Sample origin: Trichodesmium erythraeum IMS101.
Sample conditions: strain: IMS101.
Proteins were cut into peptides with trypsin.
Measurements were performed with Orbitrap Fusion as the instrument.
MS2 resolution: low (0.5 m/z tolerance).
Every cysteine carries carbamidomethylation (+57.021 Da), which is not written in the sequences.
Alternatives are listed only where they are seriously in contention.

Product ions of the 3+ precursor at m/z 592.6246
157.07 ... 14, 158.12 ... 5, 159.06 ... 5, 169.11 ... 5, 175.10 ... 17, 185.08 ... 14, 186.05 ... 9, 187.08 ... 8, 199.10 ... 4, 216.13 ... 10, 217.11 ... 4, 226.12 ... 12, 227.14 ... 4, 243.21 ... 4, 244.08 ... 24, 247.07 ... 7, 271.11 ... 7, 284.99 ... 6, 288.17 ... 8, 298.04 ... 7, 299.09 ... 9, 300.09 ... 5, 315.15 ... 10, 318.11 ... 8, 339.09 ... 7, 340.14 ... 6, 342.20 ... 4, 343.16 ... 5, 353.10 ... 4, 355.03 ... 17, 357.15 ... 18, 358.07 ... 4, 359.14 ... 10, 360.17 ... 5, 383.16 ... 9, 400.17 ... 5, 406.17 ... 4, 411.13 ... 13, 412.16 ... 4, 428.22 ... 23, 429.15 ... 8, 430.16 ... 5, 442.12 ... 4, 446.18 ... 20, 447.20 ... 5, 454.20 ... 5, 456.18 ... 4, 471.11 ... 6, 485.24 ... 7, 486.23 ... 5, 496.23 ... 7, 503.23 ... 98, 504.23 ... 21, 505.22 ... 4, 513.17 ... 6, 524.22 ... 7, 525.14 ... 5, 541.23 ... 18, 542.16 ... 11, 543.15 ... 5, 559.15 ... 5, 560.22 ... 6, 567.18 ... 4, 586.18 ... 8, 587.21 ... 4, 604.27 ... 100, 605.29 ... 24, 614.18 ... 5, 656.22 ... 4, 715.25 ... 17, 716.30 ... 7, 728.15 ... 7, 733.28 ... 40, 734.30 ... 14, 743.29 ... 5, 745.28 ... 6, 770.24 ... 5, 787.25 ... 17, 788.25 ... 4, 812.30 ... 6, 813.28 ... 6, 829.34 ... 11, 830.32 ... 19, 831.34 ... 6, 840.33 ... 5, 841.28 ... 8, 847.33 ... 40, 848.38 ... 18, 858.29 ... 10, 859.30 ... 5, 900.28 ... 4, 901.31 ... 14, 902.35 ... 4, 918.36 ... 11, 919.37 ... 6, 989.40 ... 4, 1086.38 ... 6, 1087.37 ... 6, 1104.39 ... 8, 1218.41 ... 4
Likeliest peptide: LANELMDAANETGSAIR (0.99)
Elemental formula: C72H122N22O28S | Calculated monoisotopic mass: 1774.8520 Da | Intensity explained: 60% | Cleavages seen: 14 of 16 | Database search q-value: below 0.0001 | From protein: Small ribosomal subunit protein uS7 (rpsG, Q118Z4) | Neutral mass: 1774.852 Da | Order taken from the database: L1-A2, E4-L5
Peak labels: 157.07 a2 or y1-18 | 175.10 y1 | 185.08 b2 | 288.17 y2 | 299.09 b3 | 359.14 y3 | 411.13 b4-17 | 412.16 b4-17 isotope | 428.22 b4 or y4-18 | 446.18 y4 | 447.20 y4 isotope | 485.24 y5-18 | 503.23 y5 | 504.23 y5 isotope | 524.22 b5-17 | 541.23 b5 | 604.27 y6 | 605.29 y6 isotope | 715.25 y7-18 | 733.28 y7 | 734.30 y7 isotope | 770.24 b7-17 | 787.25 b7 | 788.25 b7 isotope | 829.34 y8-18 | 830.32 y8-17 or a8 | 840.33 b8-18 | 841.28 b8-17 | 847.33 y8 | 848.38 y8 isotope | 858.29 b8 | 859.30 b8 isotope | 918.36 y9 | 919.37 y9 isotope | 989.40 y10 | 1104.39 y11